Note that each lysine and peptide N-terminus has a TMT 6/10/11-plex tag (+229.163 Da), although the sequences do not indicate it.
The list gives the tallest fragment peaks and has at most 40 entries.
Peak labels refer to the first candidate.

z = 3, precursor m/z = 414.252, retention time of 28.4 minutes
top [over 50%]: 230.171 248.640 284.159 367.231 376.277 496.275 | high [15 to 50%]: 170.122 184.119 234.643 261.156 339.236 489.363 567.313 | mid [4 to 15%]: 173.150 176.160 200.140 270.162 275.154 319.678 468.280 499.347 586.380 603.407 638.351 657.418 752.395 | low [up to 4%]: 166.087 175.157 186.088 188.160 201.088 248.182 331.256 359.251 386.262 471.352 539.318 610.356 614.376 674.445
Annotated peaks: b1^2+ 184.119, internal-AN 186.088, internal-EA 201.088, whole tag 230.171, b2^2+ 248.640, b3-H2O^2+ 275.154, b3^2+ 284.159, b4^2+ 319.678, a1 339.236, y1-NH3 359.251, b1 367.231, y1 376.277, a2 468.280, y2-H2O 471.352, y2 489.363, b2 496.275, a3 539.318, b3 567.313, y3-NH3 586.380, y3 603.407, a4 610.356, b4 638.351, y4-NH3 657.418, y4 674.445, b5 752.395
First choice: HEAANLK - 99%
Modified residues: only the fixed ones; Elemental formula: C49[13C]8H95N13[15N]2O15; Explained intensity: 83%; Cleavages seen: 6 of 6; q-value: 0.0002; Source protein: Glycerol-3-phosphate dehydrogenase (Gpo1, Q7K569); Location: 707-713; Species: Drosophila melanogaster

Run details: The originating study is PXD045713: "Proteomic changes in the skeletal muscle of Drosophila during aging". The sample was sourced from Drosophila melanogaster. Conditions of this sample: run type: fraction series; strain: w1118; material: thorax (skeletal muscle), male; mixed conditions: age 1 week and 8 weeks; fraction: 14. Proteins were cut into peptides with trypsin. MS instrument: Orbitrap Fusion | fragmentation: HCD.